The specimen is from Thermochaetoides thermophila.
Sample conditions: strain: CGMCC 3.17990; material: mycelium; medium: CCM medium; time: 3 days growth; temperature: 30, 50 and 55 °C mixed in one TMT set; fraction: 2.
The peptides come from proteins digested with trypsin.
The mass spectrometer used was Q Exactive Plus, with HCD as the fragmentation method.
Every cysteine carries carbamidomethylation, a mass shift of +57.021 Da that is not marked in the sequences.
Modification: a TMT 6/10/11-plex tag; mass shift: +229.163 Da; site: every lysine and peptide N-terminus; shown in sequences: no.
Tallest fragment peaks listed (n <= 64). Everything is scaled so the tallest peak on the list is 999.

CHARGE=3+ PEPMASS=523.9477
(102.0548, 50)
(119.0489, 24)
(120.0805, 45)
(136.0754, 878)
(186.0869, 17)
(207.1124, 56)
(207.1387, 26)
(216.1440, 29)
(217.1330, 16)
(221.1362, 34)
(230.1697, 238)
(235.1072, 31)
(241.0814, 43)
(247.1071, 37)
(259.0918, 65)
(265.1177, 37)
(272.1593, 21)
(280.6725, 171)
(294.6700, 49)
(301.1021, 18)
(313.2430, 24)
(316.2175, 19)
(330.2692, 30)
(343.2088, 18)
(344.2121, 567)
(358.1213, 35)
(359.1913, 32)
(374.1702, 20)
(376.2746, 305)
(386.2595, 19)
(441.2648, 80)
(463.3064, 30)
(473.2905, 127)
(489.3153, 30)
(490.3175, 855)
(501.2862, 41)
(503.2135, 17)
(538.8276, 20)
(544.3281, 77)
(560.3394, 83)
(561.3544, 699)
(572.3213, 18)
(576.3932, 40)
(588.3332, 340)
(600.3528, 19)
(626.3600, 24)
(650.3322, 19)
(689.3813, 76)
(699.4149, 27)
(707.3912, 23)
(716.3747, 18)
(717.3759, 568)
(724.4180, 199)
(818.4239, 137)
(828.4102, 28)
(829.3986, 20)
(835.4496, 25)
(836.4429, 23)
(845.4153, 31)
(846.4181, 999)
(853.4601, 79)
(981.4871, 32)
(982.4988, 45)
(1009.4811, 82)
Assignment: NPFEEYANK
Posterior probability: 0.99
Alternatives: nothing close
Error: -1.8 ppm | Matched intensity: 88% | Organism: Chaetomium thermophilum | Observed mass: 1568.821 Da | Order taken from the database: none
Marked peaks:
y1+: 376.2746
y2+: 490.3175
y3+: 561.3544
y4+: 724.4180
y5+: 853.4601
y6+: 982.4988
b1+: 344.2121
b2+: 441.2648
b3+: 588.3332
b4+: 717.3759
b5+: 846.4181
b6+: 1009.4811
y2-NH3+: 473.2905
y3-NH3+: 544.3281
y4-NH3+: 707.3912
y5-H2O+: 835.4496
b5-H2O+: 828.4102
b5-NH3+: 829.3986
a1+: 316.2175
a3+: 560.3394
a4+: 689.3813
a5+: 818.4239
a6+: 981.4871
internal AN: 186.0869
internal YA-CO: 207.1124
internal YA: 235.1072
internal EE-H2O: 241.0814
internal EE: 259.0918
internal PFE: 374.1702
internal PFEE: 503.2135
immonium E: 102.0548
immonium F: 120.0805
immonium Y: 136.0754
intact tag: 230.1697